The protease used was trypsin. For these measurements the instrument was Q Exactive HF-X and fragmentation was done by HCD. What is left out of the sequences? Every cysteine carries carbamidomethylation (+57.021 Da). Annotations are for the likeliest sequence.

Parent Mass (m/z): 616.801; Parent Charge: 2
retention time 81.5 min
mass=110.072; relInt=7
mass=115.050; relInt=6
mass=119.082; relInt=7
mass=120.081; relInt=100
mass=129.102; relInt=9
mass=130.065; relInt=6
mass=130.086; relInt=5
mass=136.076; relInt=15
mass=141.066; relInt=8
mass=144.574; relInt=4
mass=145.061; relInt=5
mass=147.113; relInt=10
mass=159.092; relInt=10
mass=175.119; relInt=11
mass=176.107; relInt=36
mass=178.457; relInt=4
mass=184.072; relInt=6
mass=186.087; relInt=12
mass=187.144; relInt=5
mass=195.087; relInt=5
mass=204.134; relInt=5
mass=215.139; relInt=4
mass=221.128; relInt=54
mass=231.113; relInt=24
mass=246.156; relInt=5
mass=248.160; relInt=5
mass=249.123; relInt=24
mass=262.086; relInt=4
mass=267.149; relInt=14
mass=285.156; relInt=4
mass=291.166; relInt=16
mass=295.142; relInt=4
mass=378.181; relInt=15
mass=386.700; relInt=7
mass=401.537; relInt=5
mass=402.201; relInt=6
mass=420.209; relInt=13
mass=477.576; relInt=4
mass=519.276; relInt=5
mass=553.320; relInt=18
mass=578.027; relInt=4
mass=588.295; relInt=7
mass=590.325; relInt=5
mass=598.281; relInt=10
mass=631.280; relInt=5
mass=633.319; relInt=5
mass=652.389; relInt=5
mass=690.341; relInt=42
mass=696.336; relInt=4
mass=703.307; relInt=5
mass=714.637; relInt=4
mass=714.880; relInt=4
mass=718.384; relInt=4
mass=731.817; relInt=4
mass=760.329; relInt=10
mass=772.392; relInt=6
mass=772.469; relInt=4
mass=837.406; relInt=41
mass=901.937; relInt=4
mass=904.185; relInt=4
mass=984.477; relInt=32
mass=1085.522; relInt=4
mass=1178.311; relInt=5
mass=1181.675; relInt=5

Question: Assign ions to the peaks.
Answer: 147.113 y1 +K; 204.134 y2 +G; 291.166 y3 +S; 420.209 y4 +E; 519.276 y5 +V; 633.319 y6 +N; 690.341 y7 +G; 837.406 y8 +F; 984.477 y9 +F; 1085.522 y10 +T; 249.123 b2 +FT; 129.102 y1-H2O; 130.086 y1-NH3; 402.201 y4-H2O; 231.113 b2-H2O; 378.181 b3-H2O; 221.128 a2; 145.061 int. SG; 267.149 int. FF-CO; 295.142 int. FF; 120.081 imm(F)

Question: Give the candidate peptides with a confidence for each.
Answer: FTFFGNVESGK
ID confidence: 99%

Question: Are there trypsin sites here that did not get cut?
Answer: Missed cleavages: none.

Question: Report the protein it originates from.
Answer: Pyridoxamine 5'-phosphate oxidase-like, FMN-binding domain (A0A0F7SP22), residues 62 to 72.

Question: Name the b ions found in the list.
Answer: b2.

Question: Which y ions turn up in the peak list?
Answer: y1, y2, y3, y4, y5, y6, y7, y8, y9 and y10.